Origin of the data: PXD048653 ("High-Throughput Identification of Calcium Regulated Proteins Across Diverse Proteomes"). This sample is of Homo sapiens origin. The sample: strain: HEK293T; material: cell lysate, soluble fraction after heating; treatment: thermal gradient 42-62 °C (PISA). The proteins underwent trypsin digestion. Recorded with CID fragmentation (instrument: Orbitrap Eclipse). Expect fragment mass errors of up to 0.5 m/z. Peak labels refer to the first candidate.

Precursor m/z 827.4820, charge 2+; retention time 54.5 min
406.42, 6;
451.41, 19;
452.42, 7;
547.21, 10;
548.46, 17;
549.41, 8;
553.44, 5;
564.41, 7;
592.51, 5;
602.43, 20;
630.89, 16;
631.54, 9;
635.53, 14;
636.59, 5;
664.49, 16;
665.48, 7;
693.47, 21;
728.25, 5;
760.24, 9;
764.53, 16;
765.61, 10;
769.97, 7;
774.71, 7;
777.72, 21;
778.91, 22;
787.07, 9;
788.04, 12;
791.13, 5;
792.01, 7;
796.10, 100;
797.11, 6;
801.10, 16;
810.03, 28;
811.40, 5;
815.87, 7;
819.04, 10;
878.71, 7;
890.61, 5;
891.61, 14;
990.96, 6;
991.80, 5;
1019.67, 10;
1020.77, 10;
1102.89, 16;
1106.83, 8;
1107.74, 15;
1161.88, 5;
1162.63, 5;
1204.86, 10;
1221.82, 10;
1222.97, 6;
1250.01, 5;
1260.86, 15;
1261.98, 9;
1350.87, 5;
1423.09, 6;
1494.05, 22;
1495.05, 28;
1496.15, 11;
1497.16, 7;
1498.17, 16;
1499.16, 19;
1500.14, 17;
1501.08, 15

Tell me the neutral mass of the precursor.
Multiplying (m/z − 1.00728) by 2 gives a neutral mass of 1652.949 Da.

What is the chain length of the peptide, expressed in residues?
Length: 9 residues.

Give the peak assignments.
451.41 (y1) | 548.46 (y2) | 664.49 (b3) | 764.53 (y4) | 635.53 (y3) | 1019.67 (b6) | 765.61 (y4 M+1) | 1106.83 (b7) | 665.48 (b3 M+1) | 452.42 (y1 M+1) | 406.42 (b1) | 890.61 (b5)

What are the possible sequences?
(tmtpro)-TEELIESPK(tmtpro)
Assignment confidence: 99%

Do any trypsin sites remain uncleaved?
Zero missed sites.

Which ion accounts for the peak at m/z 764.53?
Peak m/z 764.53 -> y4: the last 4 residues (ESPK), charge 1+.

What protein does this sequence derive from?
Protein SCAF11 (SCAF11, Q99590), residues 602 to 610.